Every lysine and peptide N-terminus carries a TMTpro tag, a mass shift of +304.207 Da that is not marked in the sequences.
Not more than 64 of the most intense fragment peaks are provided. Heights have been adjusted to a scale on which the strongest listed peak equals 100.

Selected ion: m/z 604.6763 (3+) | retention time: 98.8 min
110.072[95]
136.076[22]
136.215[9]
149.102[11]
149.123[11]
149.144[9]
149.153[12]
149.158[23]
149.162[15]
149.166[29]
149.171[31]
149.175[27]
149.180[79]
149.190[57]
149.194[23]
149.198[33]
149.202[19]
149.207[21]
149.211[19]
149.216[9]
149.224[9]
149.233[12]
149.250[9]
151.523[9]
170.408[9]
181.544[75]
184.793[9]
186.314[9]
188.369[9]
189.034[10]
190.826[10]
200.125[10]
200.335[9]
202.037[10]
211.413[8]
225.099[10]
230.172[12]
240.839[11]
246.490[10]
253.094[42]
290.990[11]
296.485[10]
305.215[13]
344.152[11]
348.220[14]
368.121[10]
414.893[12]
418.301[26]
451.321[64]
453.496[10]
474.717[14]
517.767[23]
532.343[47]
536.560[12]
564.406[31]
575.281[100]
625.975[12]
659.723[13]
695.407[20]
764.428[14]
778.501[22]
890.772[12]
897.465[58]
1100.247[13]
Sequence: LNYSDHDVIK
Match confidence: 0.99
Calculated mass: 1811.0074 Da; Matched intensity: 38%; Bond coverage: 8 of 9; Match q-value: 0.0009; Source protein: AP-2 complex subunit mu (Ap2m1, P84091); Residues: 411-420; Organism: Mus musculus; Residues the ladder does not order: S4-D5
Marked peaks: H immonium at 110.072, Y immonium at 136.076, tag ion at 305.215, int DHD at 368.121, b(1) at 418.301, y(1) at 451.321, b(6)++ at 517.767, b(2) at 532.343, y(2) at 564.406, b(7)++ at 575.281, b(3) at 695.407, b(4)-H2O at 764.428, y(4) at 778.501, b(5) at 897.465

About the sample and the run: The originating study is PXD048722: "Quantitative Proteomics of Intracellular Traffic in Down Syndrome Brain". The origin of the sample is Mus musculus. Recorded for this sample: strain: Ts65Dn x B6C3F1 offspring; material: cerebral cortex synaptic fraction; extract: Triton-insoluble synaptic fraction. Proteins were proteolysed with trypsin. Mass spectrometer used: Orbitrap Fusion.